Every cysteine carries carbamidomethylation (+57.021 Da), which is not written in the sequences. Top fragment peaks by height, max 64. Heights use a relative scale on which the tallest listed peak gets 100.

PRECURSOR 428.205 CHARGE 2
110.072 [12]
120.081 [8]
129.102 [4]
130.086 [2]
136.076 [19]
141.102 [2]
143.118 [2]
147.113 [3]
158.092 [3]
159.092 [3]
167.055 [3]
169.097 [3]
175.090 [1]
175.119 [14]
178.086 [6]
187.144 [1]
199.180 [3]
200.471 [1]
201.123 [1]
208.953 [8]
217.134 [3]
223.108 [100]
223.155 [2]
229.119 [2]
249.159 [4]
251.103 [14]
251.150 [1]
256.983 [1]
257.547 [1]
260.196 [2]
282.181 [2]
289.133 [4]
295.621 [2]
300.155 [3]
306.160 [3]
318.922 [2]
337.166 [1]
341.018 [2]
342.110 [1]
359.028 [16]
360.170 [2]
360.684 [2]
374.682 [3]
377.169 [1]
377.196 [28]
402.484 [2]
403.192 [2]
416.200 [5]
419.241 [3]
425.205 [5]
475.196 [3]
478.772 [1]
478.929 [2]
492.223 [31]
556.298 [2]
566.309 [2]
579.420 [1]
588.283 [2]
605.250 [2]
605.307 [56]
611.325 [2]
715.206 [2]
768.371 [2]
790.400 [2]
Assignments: [(175.119, "y1"), (306.160, "y2"), (377.196, "y3"), (492.223, "y4"), (605.307, "y5"), (768.371, "y6"), (251.103, "b2"), (158.092, "y1-17"), (289.133, "y2-17"), (360.170, "y3-17"), (475.196, "y4-17"), (588.283, "y5-17"), (223.108, "a2"), (201.123, "int. LD-28"), (229.119, "int. LD"), (300.155, "int. LDA"), (136.076, "imm(Y)")]
Best candidate: SYLDAMR, 99%
Mods: none | Molecular formula: C36H58N10O12S | Calculated monoisotopic mass: 854.3956 Da | Share of listed intensity explained: 67% | Protein match: Bar-domain-containing protein (A0A0F7SM95) | Residues: 55-61 | Protein's organism: Phaffia rhodozyma | Order not fixed by the main ion series: none

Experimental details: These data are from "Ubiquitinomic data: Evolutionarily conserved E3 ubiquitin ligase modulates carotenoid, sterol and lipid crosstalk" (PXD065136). The origin of the sample is Phaffia rhodozyma. Sample conditions: strain: CBS 6938; genotype: wild type; material: cells; time: 12 h culture; extract: K-ε-GG ubiquitin remnant peptide enrichment. The digesting enzyme was trypsin. Run on Q Exactive HF-X, fragmented with HCD.